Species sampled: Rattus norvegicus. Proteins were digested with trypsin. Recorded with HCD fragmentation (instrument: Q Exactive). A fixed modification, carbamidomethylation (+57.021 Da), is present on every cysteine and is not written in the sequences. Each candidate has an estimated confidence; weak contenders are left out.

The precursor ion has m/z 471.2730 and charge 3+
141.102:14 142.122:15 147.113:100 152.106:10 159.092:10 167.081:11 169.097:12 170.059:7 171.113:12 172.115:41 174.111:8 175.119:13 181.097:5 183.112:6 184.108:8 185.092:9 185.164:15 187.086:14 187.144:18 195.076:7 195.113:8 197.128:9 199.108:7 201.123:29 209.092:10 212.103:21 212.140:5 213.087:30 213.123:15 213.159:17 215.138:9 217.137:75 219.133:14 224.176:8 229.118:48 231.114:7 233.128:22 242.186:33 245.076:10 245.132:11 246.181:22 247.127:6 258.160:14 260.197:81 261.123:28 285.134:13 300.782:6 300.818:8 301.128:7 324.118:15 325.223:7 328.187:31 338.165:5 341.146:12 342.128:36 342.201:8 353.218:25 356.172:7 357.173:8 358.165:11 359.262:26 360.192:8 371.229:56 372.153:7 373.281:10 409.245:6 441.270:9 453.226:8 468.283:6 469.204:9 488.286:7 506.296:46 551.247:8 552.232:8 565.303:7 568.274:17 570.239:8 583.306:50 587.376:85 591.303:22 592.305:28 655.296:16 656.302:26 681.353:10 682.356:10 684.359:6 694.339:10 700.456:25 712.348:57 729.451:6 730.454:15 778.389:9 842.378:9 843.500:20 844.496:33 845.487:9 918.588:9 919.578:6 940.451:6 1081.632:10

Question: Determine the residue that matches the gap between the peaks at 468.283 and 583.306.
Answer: The match is aspartate (D): gap 115.023, residue mass 115.027.

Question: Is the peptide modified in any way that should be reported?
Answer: No.

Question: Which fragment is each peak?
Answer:
- y1 +K, 147.113
- y2 +L, 260.197
- y3 +V, 359.262
- y5 +DL, 587.376
- y6 +L, 700.456
- b2 +KL, 242.186
- b3 +E, 371.229
- b4 +P, 468.283
- b5 +D, 583.306
- b6 +E, 712.348
- b8 +LD, 940.451
- b2-H2O, 224.176
- b3-H2O, 353.218
- b5-H2O, 565.303
- b6-H2O, 694.339
- a6, 684.359
- internal EPD-H2O, 324.118
- internal DLV, 328.187
- internal EPD, 342.128
- internal LDL, 342.201
- internal LDLV, 441.270
- internal PDELD, 570.239

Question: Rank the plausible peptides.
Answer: KLEPDELDLVLK
ID confidence: almost certain, 99%

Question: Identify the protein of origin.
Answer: Sulfotransferase 2A1 (Sult2a1, P15709), residues 204 to 215 (shared; other genes: 2).

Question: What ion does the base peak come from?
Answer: mz=147.113; ion=y1; description=the last residue (K), charge 1+

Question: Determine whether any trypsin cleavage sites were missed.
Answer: The missed-cleavage count is 1, with no cut after K1.

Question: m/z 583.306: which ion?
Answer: The ion observed at m/z 583.306 is b5. It represents the first 5 residues (KLEPD), charge 1+.